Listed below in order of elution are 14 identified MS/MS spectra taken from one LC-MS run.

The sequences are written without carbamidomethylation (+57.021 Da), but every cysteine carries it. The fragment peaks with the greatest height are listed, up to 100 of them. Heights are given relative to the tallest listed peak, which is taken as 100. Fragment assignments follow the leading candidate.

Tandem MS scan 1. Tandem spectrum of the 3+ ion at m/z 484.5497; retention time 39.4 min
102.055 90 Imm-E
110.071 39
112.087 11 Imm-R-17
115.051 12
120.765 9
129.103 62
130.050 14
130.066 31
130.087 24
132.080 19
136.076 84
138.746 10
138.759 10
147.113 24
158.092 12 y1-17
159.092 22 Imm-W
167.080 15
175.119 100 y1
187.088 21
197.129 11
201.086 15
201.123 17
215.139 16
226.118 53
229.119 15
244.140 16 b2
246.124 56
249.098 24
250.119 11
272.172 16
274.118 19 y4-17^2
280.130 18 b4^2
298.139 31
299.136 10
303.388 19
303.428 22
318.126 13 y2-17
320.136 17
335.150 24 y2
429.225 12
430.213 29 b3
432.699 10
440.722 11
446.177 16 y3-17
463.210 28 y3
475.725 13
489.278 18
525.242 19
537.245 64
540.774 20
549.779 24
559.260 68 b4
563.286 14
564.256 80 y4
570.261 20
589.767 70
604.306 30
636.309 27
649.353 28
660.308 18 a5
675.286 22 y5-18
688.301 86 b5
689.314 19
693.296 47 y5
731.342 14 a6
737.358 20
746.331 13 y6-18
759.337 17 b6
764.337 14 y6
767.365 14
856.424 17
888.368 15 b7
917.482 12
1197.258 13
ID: RSWEEAETQCR 0.99
Protein's organism: Homo sapiens; Observed mass: 1450.627 Da

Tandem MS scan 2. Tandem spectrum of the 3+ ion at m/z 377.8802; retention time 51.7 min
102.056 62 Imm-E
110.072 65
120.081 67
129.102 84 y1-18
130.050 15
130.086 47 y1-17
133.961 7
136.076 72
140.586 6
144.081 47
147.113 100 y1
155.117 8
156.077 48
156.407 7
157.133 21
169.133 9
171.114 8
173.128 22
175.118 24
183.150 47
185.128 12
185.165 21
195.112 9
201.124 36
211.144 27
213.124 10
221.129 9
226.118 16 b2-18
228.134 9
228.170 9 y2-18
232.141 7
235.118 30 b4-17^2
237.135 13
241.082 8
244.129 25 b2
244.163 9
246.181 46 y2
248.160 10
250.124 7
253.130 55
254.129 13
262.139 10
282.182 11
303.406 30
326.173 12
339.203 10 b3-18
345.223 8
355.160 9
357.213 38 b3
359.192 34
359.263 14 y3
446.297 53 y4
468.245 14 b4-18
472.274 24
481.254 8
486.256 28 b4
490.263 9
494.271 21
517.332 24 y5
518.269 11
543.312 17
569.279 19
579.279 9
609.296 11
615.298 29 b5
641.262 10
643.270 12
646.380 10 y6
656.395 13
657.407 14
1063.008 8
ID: KDIEEASLVK 0.99
Protein's organism: Homo sapiens; Observed mass: 1130.619 Da

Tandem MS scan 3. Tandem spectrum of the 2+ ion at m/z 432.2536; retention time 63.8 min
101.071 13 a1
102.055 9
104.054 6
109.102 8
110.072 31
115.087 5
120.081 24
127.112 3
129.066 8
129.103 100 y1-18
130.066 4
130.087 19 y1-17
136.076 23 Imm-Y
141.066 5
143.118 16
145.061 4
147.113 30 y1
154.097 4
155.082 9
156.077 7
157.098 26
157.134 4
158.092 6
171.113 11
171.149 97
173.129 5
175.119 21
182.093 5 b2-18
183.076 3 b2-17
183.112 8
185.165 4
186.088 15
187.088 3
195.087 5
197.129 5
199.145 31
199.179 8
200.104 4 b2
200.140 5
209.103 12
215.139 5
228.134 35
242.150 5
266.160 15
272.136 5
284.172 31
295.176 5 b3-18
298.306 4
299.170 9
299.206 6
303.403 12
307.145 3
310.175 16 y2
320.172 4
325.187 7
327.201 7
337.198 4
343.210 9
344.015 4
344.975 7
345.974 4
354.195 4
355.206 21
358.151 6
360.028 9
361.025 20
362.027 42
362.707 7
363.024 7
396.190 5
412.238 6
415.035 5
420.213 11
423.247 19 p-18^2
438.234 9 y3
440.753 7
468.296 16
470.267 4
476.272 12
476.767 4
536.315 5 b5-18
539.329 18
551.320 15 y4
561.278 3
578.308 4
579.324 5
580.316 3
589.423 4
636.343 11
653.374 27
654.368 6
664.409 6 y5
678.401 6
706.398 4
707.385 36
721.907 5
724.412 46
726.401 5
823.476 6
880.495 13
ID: QALLQYK 0.90
Protein's organism: Homo sapiens; Observed mass: 862.493 Da

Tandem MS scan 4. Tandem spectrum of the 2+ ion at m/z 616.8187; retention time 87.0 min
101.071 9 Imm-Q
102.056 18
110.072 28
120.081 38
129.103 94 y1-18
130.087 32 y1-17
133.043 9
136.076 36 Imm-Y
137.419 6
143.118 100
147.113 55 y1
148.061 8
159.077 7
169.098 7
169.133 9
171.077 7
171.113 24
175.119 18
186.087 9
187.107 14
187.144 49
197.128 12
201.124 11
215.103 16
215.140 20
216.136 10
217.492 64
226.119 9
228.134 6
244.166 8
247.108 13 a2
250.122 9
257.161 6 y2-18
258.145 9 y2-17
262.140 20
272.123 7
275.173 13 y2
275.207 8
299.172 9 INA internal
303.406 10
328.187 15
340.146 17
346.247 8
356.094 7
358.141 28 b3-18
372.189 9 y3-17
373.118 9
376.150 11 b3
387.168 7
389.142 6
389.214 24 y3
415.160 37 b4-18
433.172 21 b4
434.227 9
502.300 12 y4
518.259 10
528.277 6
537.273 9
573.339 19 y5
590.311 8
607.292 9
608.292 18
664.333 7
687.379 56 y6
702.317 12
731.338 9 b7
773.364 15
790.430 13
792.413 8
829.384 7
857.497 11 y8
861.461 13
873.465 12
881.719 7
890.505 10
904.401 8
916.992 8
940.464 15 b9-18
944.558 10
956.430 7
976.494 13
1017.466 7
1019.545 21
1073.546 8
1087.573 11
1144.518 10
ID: [-17.0265]-QYTGINAINQK 0.99
Observed mass: 1231.623 Da

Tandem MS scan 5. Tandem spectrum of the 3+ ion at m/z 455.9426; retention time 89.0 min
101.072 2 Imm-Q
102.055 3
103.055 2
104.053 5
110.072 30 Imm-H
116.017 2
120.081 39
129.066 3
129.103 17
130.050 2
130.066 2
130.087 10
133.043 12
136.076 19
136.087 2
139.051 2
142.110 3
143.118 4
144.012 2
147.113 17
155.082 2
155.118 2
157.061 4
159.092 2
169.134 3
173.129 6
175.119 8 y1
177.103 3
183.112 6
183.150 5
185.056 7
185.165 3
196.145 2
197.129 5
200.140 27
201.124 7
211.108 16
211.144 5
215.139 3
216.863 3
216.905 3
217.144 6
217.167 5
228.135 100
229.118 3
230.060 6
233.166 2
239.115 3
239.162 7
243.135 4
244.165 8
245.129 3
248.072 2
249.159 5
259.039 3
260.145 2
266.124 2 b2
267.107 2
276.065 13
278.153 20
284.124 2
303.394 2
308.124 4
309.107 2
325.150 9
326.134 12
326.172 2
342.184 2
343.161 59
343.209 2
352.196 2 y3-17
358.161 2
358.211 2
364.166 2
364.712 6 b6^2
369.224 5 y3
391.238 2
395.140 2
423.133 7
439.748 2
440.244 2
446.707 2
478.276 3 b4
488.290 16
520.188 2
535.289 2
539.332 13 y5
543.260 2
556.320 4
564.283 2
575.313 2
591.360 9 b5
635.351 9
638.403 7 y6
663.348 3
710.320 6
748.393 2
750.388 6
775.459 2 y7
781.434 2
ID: HQVLLHVGLPPR 0.90
Protein's organism: Homo sapiens; Observed mass: 1364.806 Da
Likely co-fragmented peptide: CDFPIMK/2 at m/z 455.71, with y1 = 147.113; b2 = 276.065; y2 = 278.153; y3 = 391.238; b3 = 423.133; y4 = 488.290; b4 = 520.188; y6 = 750.388

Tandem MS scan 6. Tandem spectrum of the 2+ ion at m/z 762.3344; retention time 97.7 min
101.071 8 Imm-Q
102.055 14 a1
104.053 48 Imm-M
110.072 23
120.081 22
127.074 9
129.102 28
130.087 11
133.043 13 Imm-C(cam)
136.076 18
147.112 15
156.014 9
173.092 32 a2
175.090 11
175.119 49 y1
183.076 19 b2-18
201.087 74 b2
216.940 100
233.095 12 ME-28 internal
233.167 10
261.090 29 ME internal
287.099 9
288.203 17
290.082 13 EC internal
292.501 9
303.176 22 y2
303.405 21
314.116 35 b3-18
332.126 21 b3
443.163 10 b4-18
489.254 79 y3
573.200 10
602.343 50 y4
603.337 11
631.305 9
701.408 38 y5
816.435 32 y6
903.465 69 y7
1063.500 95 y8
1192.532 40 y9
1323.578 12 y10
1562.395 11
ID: EAMECSDVIWQR 0.99
Protein's organism: Homo sapiens; Observed mass: 1522.654 Da

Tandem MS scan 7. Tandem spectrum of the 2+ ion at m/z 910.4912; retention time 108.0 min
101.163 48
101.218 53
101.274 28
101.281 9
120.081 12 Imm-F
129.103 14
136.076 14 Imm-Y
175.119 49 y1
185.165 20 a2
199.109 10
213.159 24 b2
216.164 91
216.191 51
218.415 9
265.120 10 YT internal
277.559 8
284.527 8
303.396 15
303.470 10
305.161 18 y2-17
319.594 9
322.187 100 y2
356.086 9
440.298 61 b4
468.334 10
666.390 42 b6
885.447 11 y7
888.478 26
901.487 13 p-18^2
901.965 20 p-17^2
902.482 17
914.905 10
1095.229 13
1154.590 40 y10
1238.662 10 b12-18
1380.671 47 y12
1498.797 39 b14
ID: LVARPEPATGYTLEFR 0.90
Protein's organism: Homo sapiens; Observed mass: 1818.968 Da

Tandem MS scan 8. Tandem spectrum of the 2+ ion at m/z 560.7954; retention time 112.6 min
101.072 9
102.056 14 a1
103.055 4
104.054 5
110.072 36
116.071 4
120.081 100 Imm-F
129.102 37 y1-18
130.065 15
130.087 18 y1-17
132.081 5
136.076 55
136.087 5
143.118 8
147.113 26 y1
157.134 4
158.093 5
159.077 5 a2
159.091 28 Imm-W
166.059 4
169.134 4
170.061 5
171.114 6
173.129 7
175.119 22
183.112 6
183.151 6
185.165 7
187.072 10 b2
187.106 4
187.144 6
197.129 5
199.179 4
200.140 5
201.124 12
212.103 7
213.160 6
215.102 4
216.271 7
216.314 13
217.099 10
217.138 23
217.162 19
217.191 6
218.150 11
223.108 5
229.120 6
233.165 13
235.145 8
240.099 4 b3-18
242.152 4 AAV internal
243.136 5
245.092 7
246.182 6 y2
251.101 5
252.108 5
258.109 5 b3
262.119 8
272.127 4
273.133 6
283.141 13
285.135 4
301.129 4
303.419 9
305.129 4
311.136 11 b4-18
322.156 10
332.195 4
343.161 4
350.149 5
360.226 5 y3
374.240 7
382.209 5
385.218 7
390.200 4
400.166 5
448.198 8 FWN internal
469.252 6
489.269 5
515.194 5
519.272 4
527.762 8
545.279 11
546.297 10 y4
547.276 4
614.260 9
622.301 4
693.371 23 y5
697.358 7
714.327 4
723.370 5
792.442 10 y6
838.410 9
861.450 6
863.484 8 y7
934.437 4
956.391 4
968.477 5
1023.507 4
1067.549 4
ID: EGAAVFWNVK 0.99
Protein's organism: Homo sapiens; Observed mass: 1119.576 Da

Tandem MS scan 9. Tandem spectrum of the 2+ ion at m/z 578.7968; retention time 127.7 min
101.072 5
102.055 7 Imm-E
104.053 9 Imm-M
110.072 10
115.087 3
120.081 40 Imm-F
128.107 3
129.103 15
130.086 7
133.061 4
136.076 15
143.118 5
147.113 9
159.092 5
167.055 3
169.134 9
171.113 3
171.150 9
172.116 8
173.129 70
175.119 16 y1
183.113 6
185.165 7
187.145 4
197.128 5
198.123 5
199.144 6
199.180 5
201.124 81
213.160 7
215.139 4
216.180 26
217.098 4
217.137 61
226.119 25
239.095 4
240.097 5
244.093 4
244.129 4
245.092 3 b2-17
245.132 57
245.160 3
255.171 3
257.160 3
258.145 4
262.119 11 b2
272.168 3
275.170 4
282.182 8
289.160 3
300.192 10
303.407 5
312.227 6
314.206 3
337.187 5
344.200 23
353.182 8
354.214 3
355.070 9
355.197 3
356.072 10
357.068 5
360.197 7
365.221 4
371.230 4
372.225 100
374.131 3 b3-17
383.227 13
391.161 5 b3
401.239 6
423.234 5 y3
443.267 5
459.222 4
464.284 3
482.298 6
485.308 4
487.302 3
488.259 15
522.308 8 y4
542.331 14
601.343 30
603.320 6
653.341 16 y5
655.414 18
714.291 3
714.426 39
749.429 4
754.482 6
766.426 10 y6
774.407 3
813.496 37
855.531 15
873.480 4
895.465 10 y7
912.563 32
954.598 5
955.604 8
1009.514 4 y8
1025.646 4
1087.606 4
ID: FNELMVTFR 0.90
Protein's organism: Homo sapiens; Observed mass: 1155.579 Da
Likely co-fragmented peptide: MLVVLLQANR/2 at m/z 578.85, with b2 = 245.132; y2 = 289.160; b3 = 344.200; y3 = 360.197; b4 = 443.267; y4 = 488.259; y5 = 601.343; y6 = 714.426; y7 = 813.496; y8 = 912.563; y9 = 1025.646

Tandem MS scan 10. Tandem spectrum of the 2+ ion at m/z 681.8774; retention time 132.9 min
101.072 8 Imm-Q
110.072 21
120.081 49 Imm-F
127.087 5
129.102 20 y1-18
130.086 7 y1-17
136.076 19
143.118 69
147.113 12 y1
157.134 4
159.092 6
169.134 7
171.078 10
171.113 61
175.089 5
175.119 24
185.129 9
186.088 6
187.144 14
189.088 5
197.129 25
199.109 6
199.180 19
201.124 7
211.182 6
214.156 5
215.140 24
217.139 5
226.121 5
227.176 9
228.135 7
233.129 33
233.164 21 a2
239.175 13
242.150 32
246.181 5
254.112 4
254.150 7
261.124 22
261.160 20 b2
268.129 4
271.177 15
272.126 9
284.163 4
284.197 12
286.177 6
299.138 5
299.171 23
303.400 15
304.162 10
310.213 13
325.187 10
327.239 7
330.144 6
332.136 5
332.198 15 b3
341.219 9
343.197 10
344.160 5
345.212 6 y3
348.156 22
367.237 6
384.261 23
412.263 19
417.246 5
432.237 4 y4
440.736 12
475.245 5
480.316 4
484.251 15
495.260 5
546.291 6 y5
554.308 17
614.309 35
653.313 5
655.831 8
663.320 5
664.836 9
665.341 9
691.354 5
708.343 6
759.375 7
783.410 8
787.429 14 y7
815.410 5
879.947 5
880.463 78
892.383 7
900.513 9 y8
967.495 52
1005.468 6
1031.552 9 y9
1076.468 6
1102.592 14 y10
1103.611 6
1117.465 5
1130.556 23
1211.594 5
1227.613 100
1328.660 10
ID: FLAMLLQNSPTK 0.90
Protein's organism: Homo sapiens; Observed mass: 1361.740 Da
Likely co-fragmented peptide: GLLGALTSTPYSPTQHLER/3 at m/z 681.03, with b2 = 171.113; y1 = 175.119; b3 = 284.197; y2 = 304.162; b4 = 341.219; y3 = 417.246; y4 = 554.308; y6 = 783.410; y7 = 880.463; y8 = 967.495; y9 = 1130.556; y10 = 1227.613; y11 = 1328.660

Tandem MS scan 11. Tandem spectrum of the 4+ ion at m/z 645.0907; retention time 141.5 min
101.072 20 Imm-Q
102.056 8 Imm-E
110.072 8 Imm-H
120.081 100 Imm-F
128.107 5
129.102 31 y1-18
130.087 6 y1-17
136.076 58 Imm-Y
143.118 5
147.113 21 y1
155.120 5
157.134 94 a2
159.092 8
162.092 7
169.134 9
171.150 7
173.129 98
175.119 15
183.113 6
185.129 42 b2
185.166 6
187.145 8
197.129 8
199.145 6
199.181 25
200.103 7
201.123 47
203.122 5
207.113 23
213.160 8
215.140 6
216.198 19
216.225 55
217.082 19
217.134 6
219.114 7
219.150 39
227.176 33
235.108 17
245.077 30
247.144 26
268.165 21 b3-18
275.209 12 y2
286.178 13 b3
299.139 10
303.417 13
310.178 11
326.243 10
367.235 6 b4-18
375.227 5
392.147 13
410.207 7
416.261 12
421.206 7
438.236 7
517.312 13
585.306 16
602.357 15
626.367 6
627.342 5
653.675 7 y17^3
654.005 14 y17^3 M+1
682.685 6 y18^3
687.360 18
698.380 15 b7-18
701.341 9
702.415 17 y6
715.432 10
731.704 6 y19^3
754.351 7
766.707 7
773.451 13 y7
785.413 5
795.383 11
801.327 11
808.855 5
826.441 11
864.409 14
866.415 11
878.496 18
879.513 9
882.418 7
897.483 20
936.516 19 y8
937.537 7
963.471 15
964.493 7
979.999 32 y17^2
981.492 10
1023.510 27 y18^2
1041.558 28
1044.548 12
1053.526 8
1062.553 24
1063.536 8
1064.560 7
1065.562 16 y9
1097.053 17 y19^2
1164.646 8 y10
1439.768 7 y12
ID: AITVFSPDGHLFQVEYAQEAVKK 0.99
Observed mass: 2576.334 Da
Likely co-fragmented peptide: VFYYLVQDLK/2 at m/z 644.35, with b2 = 247.144; y3 = 375.227; b3 = 410.207; y6 = 715.432; y7 = 878.496; y8 = 1041.558

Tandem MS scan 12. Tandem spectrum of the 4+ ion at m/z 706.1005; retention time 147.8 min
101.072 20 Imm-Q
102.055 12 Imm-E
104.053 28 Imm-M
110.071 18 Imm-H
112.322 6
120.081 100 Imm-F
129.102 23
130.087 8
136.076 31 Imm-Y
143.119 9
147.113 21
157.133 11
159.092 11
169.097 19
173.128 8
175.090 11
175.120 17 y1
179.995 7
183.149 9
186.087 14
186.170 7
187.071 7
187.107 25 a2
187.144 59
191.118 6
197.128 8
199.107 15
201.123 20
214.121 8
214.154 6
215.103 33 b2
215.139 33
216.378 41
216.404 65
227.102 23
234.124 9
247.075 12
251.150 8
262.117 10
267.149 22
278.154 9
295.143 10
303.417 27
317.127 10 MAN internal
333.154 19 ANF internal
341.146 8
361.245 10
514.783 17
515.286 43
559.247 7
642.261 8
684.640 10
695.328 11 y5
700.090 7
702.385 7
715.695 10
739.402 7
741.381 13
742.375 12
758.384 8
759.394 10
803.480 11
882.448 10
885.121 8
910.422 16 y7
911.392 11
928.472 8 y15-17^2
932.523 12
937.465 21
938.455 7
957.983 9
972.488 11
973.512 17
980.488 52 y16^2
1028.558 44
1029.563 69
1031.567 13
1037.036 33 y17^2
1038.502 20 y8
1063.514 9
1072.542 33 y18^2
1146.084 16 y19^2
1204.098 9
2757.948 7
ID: VDMANFAISSIRPHLMQQSVEYER 0.90
Protein's organism: Homo sapiens; Observed mass: 2820.373 Da

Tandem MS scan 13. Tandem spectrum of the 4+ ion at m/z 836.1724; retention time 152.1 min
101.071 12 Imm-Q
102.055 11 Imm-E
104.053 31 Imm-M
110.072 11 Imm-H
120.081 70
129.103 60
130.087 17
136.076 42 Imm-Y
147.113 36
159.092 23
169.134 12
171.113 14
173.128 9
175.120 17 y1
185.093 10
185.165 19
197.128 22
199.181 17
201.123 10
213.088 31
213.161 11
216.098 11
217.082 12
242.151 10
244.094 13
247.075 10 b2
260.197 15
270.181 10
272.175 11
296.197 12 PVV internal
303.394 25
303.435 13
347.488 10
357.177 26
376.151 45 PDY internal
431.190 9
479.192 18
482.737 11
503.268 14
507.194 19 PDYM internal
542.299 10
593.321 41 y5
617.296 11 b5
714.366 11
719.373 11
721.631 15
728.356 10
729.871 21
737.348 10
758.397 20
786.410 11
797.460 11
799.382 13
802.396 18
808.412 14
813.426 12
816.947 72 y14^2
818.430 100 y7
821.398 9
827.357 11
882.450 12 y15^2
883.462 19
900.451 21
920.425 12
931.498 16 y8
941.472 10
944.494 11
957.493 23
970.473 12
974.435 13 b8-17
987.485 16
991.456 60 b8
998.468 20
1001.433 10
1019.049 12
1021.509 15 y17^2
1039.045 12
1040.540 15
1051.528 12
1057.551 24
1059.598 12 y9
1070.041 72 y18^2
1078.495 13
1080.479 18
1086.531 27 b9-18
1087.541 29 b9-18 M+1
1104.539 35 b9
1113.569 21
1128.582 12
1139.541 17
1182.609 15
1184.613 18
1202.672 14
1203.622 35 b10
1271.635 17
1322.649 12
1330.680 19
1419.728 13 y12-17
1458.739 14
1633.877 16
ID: MDLEKPNYIVPDYMPVVYDKLPQPPSHR 0.90
Protein's organism: Homo sapiens; Observed mass: 3340.660 Da

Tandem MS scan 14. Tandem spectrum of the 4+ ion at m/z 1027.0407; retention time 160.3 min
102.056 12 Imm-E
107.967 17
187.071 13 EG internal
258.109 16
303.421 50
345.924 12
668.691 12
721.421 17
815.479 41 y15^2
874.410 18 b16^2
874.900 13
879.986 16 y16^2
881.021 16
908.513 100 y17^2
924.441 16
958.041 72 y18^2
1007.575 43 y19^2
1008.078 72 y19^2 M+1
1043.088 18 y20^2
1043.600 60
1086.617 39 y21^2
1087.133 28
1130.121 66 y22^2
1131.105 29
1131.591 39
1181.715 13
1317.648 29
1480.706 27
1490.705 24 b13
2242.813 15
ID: ILTVEDHYYEGGIGEAVSSAVVGEPGITVTHLAVNRVPR 0.90
Protein's organism: Homo sapiens; Observed mass: 4104.134 Da

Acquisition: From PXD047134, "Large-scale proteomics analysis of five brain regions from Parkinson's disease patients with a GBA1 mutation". Species of origin: Homo sapiens. Proteins were proteolysed with trypsin. Instrument and fragmentation method: Q Exactive HF, HCD.